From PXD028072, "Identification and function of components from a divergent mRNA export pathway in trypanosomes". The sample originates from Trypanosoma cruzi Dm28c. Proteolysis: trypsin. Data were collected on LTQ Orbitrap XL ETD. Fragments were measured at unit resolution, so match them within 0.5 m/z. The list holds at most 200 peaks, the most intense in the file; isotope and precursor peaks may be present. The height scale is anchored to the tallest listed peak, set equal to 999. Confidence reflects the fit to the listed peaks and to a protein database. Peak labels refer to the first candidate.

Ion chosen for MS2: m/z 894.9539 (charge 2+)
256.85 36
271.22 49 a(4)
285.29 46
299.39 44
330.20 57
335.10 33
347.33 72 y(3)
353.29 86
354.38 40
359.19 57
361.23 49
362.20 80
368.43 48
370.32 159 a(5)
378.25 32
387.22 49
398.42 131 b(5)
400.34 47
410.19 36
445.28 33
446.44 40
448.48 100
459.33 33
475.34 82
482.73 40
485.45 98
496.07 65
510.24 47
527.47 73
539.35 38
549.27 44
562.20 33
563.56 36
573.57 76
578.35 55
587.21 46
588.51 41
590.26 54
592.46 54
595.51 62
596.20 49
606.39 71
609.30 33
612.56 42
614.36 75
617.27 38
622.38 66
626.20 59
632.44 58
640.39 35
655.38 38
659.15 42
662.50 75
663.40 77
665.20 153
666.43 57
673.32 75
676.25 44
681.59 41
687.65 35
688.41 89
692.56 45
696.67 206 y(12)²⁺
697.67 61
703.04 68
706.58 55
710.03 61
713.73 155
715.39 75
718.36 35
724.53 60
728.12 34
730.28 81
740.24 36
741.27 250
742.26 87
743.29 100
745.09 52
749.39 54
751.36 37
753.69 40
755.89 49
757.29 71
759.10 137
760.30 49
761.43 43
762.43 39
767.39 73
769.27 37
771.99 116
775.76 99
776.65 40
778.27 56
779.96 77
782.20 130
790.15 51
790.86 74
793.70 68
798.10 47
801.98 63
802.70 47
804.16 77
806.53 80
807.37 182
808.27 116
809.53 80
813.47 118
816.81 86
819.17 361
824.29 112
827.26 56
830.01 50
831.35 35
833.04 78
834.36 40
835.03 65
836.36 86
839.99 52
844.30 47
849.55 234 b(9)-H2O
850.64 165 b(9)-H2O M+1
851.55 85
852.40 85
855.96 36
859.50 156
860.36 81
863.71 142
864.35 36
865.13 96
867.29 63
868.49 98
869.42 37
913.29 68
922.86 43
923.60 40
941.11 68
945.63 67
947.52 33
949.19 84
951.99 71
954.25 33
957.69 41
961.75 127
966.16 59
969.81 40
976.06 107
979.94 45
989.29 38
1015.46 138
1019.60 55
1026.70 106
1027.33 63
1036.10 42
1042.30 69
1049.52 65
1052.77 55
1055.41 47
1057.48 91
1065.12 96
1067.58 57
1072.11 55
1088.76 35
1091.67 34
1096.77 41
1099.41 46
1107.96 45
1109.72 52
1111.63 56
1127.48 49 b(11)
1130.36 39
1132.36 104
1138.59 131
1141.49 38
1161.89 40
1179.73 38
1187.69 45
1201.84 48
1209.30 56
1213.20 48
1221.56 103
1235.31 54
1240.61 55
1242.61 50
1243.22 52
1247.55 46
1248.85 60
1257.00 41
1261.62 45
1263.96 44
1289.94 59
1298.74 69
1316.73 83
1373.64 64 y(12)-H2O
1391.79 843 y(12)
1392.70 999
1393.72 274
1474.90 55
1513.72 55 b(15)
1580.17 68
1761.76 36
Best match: LGGAVPDEQFITDVAEK (90%)
Mods: none
Precursor mass error: -0.5 ppm
Share of listed intensity explained: 13%
Backbone bonds with an ion: 4 of 16
Protein match: Phosphatidylinositol-4-phosphate 5-kinase (TCDM_00325, V5DTY1)
Location: 140-156
Taxon: Trypanosoma cruzi